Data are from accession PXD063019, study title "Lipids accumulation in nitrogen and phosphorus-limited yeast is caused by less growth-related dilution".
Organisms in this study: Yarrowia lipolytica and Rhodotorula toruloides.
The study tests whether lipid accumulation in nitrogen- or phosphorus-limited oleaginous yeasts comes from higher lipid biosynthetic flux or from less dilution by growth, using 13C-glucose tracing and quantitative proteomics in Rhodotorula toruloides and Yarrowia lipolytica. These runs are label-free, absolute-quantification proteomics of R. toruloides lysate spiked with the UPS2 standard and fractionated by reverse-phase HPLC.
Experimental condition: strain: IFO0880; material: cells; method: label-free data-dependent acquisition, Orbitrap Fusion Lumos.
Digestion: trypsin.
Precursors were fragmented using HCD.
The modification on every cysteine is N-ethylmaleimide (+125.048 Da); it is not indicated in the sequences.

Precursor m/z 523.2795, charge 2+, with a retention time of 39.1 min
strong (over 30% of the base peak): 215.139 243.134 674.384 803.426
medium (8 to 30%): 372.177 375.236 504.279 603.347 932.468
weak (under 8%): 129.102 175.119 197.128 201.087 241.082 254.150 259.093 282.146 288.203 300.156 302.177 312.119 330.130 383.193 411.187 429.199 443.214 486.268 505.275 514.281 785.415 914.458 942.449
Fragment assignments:
m/z 175.119: y1
m/z 288.203: y2
m/z 375.236: y3
m/z 504.279: y4
m/z 603.347: y5
m/z 302.177: y5++
m/z 674.384: y6
m/z 803.426: y7
m/z 932.468: y8
m/z 243.134: b2
m/z 372.177: b3
m/z 443.214: b4
m/z 486.268: y4-H2O
m/z 785.415: y7-H2O
m/z 914.458: y8-H2O
m/z 215.139: a2
m/z 201.087: internal EA
m/z 241.082: internal EE-H2O
m/z 259.093: internal EE
m/z 282.146: internal EAV-H2O
m/z 300.156: internal EAV
m/z 312.119: internal EEA-H2O
m/z 330.130: internal EEA
m/z 429.199: internal EEAV
Assignment: LEEAVESLR
Confidence in the match: 0.99
PTMs: none; Formula: C44H76N12O17; Calculated mass: 1044.5451 Da; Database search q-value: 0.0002; Residues the ladder does not order: none